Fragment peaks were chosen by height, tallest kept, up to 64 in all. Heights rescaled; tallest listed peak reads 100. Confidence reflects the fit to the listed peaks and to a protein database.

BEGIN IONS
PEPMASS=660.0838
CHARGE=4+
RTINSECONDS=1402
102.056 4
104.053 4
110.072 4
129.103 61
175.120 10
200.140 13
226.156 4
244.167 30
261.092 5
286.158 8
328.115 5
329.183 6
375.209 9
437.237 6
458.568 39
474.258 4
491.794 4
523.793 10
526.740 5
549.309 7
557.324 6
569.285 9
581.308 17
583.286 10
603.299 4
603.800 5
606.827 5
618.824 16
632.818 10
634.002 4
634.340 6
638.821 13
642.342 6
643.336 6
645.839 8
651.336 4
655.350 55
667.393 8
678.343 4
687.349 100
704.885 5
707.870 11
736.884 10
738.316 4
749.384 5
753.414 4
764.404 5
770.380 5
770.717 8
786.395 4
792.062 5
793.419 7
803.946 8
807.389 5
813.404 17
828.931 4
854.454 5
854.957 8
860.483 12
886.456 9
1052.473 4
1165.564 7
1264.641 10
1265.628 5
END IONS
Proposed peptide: AKEYMDKGELVPDDVVVGM(ox)VRDR (0.99)
Modifications: oxidation on M19
Calculated mass: 2636.2938 Da
Matched intensity: 63%
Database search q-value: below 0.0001
From protein: Adenylate kinase (adk, A0A1M6DJV5)
Protein positions: 49-71
Measured neutral mass: 2636.306 Da
Order taken from the database: A1-K2, Y4-D6, G8-E9, G18-D22
Interpreted peaks: 687.349 [y12 2+]; 655.350 [y12-CH4SO 2+]; 458.568 [y12 3+]; 581.308 [y10 2+]; 813.404 [y21 3+]; 200.140 [b2]; 638.821 [y11 2+]; 175.120 [y1]; 736.884 [y13 2+]; 523.793 [y9 2+]; 632.818 [b11 2+]; 583.286 [b10 2+]; 1264.641 [b11]; 886.456 [y16 2+]; 854.957 [y16-CH4SO 2+ 13C]; 770.717 [y20 3+ 13C]; 549.309 [y10-CH4SO 2+]; 1165.564 [b10]; 793.419 [y14 2+]; 329.183 [b3]; 634.340 [y17 3+ 13C]; 606.827 [y11-CH4SO 2+]; 854.454 [y16-CH4SO 2+]; 526.740 [b9 2+]; 704.885 [y13-CH4SO 2+]; 770.380 [y20 3+]; 749.384 [y6]; 328.115 [int(PDD)]; 474.258 [y8 2+]; 491.794 [y9-CH4SO 2+]; 634.002 [y17 3+]; 678.343 [y12-H2O 2+]; 104.053 [Imm-M]; 738.316 [b6]; 102.056 [Imm-E]; 1052.473 [b9]

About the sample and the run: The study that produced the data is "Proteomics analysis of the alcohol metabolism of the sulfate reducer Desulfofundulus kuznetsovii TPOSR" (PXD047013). Source species: Desulfofundulus sp. TPOSR. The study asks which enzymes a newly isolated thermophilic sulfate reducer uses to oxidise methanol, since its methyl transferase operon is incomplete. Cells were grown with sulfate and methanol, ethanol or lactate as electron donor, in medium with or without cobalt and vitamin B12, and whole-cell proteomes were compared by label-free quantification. Sample details: strain: TPOSR (DSM 110707); genome: GCF_011393055.1; material: cells; treatment: lactate (20 mM) as electron donor; time: mid-exponential phase. Proteolysis: trypsin. Instrument: Orbitrap Exploris 480 (fragmentation by HCD).